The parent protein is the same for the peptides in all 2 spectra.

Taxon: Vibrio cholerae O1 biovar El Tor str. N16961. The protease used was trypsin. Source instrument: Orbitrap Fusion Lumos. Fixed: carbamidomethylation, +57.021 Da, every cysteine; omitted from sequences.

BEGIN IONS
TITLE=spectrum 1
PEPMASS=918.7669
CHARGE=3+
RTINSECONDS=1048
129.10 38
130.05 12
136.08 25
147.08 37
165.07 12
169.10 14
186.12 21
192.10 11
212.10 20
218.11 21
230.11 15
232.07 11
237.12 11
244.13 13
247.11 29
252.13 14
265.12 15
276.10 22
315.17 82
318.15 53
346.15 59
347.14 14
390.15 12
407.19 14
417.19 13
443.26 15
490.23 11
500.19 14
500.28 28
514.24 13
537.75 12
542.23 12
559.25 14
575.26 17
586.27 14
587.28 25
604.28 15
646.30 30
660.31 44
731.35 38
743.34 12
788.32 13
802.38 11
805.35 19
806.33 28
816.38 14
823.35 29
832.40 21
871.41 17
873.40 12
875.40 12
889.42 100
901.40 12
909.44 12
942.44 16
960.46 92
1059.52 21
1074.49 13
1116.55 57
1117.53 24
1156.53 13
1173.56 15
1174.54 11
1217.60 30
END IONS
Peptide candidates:
* YTAATSNNPATVAM[Oxidation]QTGVAGTACGKPAQ (0.99)
Labelled peaks: y1 = 147.08, y2 = 218.11, y3 = 315.17, y4 = 443.26, y5 = 500.28, y6 = 660.31, y7 = 731.35, y8 = 832.40, y9 = 889.42, y10 = 960.46, y11 = 1059.52, y12 = 1116.55, y13 = 1217.60, b2 = 265.12, b4 = 407.19, b8 = 823.35, y1-NH3 = 130.05, y9-H2O = 871.41, y10-H2O = 942.44, y19-NH3^2 = 909.44, b2-H2O = 247.11, b3-H2O = 318.15, b5-H2O = 490.23, b8-H2O = 805.35, b8-NH3 = 806.33, b11-H2O = 1074.49, b12-H2O = 1173.56, a2 = 237.12, int. PA = 169.10, int. GK = 186.12, int. NP = 212.10, int. QT = 230.11, int. AC = 232.07, int. TAA = 244.13, int. M[Oxidation]Q = 276.10, int. CGK = 346.15, int. AM[Oxidation]Q = 347.14, int. GTAC = 390.15, int. PATVAM[Oxidation] = 587.28, imm(Y) = 136.08

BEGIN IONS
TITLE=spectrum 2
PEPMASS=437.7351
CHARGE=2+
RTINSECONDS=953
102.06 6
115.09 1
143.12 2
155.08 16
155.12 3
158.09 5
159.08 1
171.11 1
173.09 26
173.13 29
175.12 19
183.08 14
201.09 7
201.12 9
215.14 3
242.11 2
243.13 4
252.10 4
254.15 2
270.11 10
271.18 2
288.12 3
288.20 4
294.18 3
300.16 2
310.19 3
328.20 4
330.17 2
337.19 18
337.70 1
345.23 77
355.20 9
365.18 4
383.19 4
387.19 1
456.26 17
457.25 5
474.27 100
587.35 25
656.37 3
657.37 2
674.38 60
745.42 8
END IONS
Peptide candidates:
* EASLEGLR (0.99)
Labelled peaks: y1 = 175.12, y2 = 288.20, y3 = 345.23, y4 = 474.27, y5 = 587.35, y5^2 = 294.18, y6 = 674.38, y6^2 = 337.70, y7 = 745.42, b2 = 201.09, b3 = 288.12, y1-NH3 = 158.09, y2-NH3 = 271.18, y3-NH3 = 328.20, y4-H2O = 456.26, y6-H2O = 656.37, b2-H2O = 183.08, b3-H2O = 270.11, b4-H2O = 383.19, a1 = 102.06, a2 = 173.09, int. GL-CO = 143.12, int. AS = 159.08, int. GL = 171.11, int. SL-CO = 173.13, int. SL = 201.12, int. LE-CO = 215.14, int. LE = 243.13, int. LEG = 300.16, int. SLE = 330.17, int. SLEG = 387.19

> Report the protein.
MSHA pilin protein MshA (VC_0409, H9L4Q5).

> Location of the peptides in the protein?
EASLEGLR (42-49), YTAATSNNPATVAMQTGVAGTACGKPAQ (151-178).

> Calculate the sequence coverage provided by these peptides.
Together they cover 36 out of 178 residues (20%).